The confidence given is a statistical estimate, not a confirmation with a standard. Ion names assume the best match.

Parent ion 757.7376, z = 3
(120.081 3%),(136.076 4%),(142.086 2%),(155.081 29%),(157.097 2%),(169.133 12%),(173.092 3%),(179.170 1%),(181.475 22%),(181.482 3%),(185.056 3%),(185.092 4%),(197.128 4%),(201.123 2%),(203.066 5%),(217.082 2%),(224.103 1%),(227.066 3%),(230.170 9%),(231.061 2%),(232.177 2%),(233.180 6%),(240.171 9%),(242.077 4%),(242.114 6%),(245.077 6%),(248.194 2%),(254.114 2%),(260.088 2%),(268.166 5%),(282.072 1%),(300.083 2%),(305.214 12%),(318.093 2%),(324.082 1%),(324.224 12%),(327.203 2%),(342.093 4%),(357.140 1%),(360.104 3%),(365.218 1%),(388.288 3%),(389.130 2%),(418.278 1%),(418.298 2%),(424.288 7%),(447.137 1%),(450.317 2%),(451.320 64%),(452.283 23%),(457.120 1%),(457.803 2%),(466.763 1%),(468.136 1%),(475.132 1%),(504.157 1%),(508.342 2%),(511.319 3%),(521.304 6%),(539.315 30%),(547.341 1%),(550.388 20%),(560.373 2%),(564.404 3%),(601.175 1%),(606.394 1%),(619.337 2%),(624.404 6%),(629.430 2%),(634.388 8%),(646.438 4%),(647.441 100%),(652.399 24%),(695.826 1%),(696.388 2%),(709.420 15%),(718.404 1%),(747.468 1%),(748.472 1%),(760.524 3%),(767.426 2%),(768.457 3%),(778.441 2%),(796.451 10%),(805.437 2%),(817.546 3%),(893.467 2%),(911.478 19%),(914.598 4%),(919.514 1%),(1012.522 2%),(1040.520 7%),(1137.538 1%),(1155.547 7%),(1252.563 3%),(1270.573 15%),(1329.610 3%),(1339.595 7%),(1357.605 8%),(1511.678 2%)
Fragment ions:
y1: 451.320
y2: 550.388
y3: 647.441
y3++: 324.224
y4: 760.524
y5: 817.546
y6: 914.598
y6++: 457.803
b1: 452.283
b2: 539.315
b3: 652.399
b4: 709.420
b5: 796.451
b6: 911.478
b7: 1040.520
b8: 1155.547
b9: 1270.573
b10: 1357.605
b12: 1511.678
y3-H2O: 629.430
b2-H2O: 521.304
b3-H2O: 634.388
b5-H2O: 778.441
b6-H2O: 893.467
b8-H2O: 1137.538
b9-H2O: 1252.563
b10-H2O: 1339.595
a1: 424.288
a2: 511.319
a3: 624.404
a5: 768.457
a7: 1012.522
a10: 1329.610
int PG: 155.081
int SP-CO: 157.097
int PV-CO: 169.133
int SD-H2O: 185.056
int SP: 185.092
int PV: 197.128
int SI: 201.123
int SD: 203.066
int DE-CO: 217.082
int SPG-H2O: 224.103
int DE-H2O: 227.066
int DD: 231.061
int GSD-H2O: 242.077
int SPG: 242.114
int DE: 245.077
int GSD: 260.088
int PGL: 268.166
int DDS-H2O: 300.083
int DDS: 318.093
int DED-H2O: 342.093
int DSPG: 357.140
int DED: 360.104
int PGLP: 365.218
int GSDE: 389.130
int SDED: 447.137
int DEDD: 475.132
imm(F): 120.081
whole tag: 305.214
Candidate: (tmtpro)-FSIGSDEDDSPGLPVK(tmtpro) (high)
Chemical formula: C88[13C]14H161N19[15N]4O34; Precursor error: -0.8 ppm; Intensity explained: 83%; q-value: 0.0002; Protein match: Anion exchange protein 3 (Slc4a3, P16283); Position in protein: 166-181; Species: Mus musculus; Observed mass: 2270.191 Da

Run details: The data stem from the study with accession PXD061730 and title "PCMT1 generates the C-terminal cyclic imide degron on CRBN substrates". The study's record names Homo sapiens and Mus musculus. Sample details: run type: fraction series; material: hippocampus; tmt channels: wild type and Crbn knockout mice (4 each); fraction: 4. The enzyme used for digestion was trypsin. Acquisition: HCD on Orbitrap Eclipse.